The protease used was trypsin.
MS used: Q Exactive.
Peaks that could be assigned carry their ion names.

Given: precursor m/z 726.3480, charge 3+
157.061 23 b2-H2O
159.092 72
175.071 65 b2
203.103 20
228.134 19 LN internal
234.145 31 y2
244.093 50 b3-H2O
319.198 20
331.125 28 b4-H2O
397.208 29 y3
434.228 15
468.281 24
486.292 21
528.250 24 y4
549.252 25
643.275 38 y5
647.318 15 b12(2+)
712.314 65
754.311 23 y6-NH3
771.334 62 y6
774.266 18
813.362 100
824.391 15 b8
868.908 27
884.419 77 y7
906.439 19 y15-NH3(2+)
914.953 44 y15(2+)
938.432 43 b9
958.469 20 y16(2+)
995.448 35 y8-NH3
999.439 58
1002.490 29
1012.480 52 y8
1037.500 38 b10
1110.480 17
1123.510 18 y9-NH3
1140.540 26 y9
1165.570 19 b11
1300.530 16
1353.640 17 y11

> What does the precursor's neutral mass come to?
2176.022 Da; that is (m/z − 1.00728) times 3.

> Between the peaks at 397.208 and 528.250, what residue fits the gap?
It works out to 131.042, which fits methionine (M) (residue mass 131.040).

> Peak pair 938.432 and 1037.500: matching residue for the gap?
It works out to 99.068, which fits valine (V) (residue mass 99.068).

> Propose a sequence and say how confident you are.
SSSSPQHLNVQQLQDMYSK, 99%